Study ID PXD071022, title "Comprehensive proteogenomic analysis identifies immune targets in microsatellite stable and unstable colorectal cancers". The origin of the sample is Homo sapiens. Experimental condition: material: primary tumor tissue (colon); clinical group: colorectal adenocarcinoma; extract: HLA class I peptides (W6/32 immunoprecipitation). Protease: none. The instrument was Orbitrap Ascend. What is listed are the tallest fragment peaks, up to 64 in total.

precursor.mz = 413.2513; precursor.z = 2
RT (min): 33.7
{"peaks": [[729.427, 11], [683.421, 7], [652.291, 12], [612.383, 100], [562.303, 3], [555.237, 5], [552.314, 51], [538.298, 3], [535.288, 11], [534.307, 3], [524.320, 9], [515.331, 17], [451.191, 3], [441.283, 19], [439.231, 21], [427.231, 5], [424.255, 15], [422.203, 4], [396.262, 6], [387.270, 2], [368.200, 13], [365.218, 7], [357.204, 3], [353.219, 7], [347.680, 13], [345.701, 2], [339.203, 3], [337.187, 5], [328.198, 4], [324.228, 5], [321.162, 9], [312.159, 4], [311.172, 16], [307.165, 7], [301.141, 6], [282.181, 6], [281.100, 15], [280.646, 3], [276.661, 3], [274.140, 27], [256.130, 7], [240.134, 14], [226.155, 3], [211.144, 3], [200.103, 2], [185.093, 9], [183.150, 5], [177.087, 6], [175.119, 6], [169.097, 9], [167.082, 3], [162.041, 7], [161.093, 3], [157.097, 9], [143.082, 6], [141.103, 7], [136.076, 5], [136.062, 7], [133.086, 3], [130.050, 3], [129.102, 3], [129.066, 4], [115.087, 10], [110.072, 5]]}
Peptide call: AAAPGALVR
Assignment confidence: high
Calculated mass: 824.4868 Da
Source protein: Beta-1,3-N-acetylglucosaminyltransferase lunatic fringe (LFNG, Q8NES3)
Position in protein: 61-69
Observed mass: 824.488 Da
Assignments:
- 175.119: y1 +R
- 387.270: y3 +LV
- 515.331: y5 +GA
- 612.383: y6 +P
- 683.421: y7 +A
- 143.082: b2 +AA
- 311.172: b4 +AP
- 439.231: b6 +GA
- 552.314: b7 +L
- 441.283: y4-NH3
- 534.307: b7-H2O
- 115.087: a2
- 524.320: a7
- 129.066: internal GA
- 141.103: internal AP-CO
- 169.097: internal AP
- 240.134: internal AAP
- 339.203: internal PGAL